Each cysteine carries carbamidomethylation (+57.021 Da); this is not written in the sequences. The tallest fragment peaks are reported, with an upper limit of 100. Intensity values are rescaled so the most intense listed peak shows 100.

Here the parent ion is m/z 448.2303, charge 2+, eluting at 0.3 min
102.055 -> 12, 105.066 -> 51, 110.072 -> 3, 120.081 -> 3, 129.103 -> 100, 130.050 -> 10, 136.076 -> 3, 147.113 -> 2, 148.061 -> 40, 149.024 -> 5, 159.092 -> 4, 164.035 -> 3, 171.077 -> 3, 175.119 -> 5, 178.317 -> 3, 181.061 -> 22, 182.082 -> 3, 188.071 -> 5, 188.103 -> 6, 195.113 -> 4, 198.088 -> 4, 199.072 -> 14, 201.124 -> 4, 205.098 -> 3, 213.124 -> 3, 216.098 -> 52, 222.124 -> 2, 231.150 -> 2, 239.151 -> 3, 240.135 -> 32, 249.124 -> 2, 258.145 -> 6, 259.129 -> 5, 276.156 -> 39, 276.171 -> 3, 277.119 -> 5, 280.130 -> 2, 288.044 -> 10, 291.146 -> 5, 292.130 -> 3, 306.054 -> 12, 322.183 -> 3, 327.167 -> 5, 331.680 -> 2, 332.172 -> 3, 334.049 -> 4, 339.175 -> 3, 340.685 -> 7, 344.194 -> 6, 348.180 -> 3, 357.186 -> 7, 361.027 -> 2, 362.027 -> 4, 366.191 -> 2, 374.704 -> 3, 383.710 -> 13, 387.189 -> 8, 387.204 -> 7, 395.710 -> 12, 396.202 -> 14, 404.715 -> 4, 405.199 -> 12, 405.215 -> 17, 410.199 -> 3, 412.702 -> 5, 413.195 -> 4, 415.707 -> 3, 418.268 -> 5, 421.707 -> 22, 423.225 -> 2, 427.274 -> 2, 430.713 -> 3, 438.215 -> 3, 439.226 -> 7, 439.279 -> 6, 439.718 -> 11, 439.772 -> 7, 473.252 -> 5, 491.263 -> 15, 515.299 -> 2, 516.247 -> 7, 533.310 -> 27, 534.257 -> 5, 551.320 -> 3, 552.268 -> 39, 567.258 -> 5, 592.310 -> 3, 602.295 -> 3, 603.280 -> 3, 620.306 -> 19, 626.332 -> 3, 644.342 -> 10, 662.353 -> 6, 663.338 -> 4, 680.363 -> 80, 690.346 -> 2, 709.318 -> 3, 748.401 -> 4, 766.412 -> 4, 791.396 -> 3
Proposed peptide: SQKFEKE
How sure: 0.99
Modified residues: none; Calculated monoisotopic mass: 894.4447 Da; Precursor error: +1.5 ppm; Matched intensity: 55%; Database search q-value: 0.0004; Taxon: Homo sapiens; Termini: one end was not made by the enzyme
What each peak is: 680.363 is y5; 216.098 is b2; 148.061 is y1; 552.268 is y4; 276.156 is y2; 533.310 is KFEK internal; 620.306 is b5; 405.215 is KFE internal; 491.263 is b4; 396.202 is y6-NH3++; 199.072 is b2-NH3; 102.055 is E immonium; 395.710 is y6-H2O++; 405.199 is y3; 439.718 is p-NH3++; 130.050 is y1-H2O; 387.189 is y3-H2O; 439.226 is p-H2O++; 340.685 is y5++; 387.204 is KFE-H2O internal; 258.145 is y2-H2O; 188.103 is a2; 344.194 is b3; 662.353 is y5-H2O; 534.257 is y4-H2O; 473.252 is b4-H2O; 259.129 is y2-NH3; 277.119 is FE internal; 327.167 is b3-NH3; 198.088 is b2-H2O; 404.715 is y6++; 748.401 is b6; 663.338 is y5-NH3; 791.396 is y6-NH3; 332.172 is y5-NH3++; 603.280 is b5-NH3; 374.704 is b6++; 276.171 is KF internal; 120.081 is F immonium; 592.310 is a5; 602.295 is b5-H2O; 249.124 is FE-CO internal; 366.191 is b6-NH3++; 331.680 is y5-H2O++

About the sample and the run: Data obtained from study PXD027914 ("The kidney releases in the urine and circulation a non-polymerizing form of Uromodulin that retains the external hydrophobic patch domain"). The sample was prepared from Homo sapiens. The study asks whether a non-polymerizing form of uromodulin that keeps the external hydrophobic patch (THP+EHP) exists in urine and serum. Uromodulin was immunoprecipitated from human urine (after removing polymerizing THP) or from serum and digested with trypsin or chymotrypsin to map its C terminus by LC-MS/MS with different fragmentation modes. Sample conditions: method: Orbitrap Fusion Lumos, chymotrypsin digest, EThcD. The digesting enzyme was chymotrypsin. The experiment used HCD for fragmentation.